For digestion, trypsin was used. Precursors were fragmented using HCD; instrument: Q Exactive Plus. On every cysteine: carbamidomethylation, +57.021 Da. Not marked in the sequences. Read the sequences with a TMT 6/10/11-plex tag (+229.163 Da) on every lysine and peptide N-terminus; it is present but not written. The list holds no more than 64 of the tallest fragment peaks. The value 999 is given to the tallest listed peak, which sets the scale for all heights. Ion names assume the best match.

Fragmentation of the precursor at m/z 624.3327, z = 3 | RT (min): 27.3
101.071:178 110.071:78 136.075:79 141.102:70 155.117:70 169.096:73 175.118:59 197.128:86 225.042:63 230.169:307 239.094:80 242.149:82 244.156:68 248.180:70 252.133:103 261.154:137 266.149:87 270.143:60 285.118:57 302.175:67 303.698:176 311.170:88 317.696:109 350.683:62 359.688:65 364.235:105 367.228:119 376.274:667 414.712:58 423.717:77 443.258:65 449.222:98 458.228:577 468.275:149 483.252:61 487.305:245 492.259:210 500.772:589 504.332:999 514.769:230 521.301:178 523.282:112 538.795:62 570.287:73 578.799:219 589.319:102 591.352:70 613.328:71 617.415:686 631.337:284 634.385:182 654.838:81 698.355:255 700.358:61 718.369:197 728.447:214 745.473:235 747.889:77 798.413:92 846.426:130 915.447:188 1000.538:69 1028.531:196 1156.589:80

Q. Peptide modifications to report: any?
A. Yes, the peptide bears phosphorylation on S6.

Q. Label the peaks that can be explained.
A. 376.274 = y1 | 504.332 = y2 | 617.415 = y3 | 745.473 = y4 | 367.228 = b1 | 468.275 = b2 | 631.337 = b3 | 718.369 = b4 | 359.688 = b4(2+) | 846.426 = b5 | 423.717 = b5(2+) | 487.305 = y2-NH3 | 244.156 = y2-NH3(2+) | 728.447 = y4-NH3 | 613.328 = b3-H2O | 700.358 = b4-H2O | 350.683 = b4-H2O(2+) | 414.712 = b5-H2O(2+) | 915.447 = b6-H3PO4 | 458.228 = b6-H3PO4(2+) | 1028.531 = b7-H3PO4 | 514.769 = b7-H3PO4(2+) | 1156.589 = b8-H3PO4 | 578.799 = b8-H3PO4(2+) | 242.149 = internal LQ | 101.071 = Imm-Q | 110.071 = Imm-H | 136.075 = Imm-Y | 230.169 = whole tag

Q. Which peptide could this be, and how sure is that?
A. HTYSQS(ph)LQIQK
ID confidence: confident